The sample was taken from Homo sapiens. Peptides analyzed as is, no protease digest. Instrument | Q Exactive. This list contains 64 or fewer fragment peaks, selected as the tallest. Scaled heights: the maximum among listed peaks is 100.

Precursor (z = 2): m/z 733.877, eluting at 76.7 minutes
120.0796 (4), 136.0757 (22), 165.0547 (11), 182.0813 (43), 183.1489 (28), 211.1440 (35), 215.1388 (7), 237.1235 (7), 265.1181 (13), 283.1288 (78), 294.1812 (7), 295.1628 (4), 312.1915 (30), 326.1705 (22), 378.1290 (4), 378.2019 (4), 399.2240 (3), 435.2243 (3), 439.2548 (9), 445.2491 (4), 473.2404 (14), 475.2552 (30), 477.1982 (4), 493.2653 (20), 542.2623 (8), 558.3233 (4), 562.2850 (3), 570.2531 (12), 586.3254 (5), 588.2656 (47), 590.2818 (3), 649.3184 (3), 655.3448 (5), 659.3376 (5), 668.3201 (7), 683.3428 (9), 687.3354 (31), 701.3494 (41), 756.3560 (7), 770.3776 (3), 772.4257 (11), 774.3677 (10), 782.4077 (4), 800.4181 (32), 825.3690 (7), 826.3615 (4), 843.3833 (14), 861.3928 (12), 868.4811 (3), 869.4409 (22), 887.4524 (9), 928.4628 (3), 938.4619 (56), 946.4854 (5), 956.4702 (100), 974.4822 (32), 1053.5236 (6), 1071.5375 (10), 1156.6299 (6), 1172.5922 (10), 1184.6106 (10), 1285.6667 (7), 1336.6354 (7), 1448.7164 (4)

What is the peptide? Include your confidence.
1. IPLDFDVSSPLTY [0.98]

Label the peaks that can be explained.
956.4702 -> b9-H2O, 283.1288 -> y2, 588.2656 -> internal PLDFD, 182.0813 -> y1, 701.3494 -> b6, 211.1440 -> b2, 974.4822 -> b9, 800.4181 -> b7, 687.3354 -> internal PLDFDV, 475.2552 -> y4-H2O, 312.1915 -> internal PLT, 183.1489 -> a2, 326.1705 -> internal PLD, 869.4409 -> b8-H2O, 136.0757 -> imm Y, 493.2653 -> y4, 473.2404 -> internal PLDF, 265.1181 -> y2-H2O, 772.4257 -> a7, 1184.6106 -> b11, 1071.5375 -> b10, 887.4524 -> b8, 683.3428 -> b6-H2O, 439.2548 -> b4, 294.1812 -> internal PLT-H2O, 1285.6667 -> b12, 215.1388 -> internal LT, 1053.5236 -> b10-H2O, 1156.6299 -> a11, 586.3254 -> b5, 946.4854 -> a9, 477.1982 -> internal DFDV, 782.4077 -> b7-H2O, 378.2019 -> y3-H2O, 120.0796 -> imm F, 378.1290 -> internal DFD, 649.3184 -> y6-H2O, 399.2240 -> internal SPLT, 562.2850 -> y5-H2O

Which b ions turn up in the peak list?
b2, b4, b5, b6, b7, b8, b9, b10, b11 and b12.

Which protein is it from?
DNA replication licensing factor MCM4 (MCM4, P33991), residues 80 to 92.

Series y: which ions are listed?
y1, y2 and y4.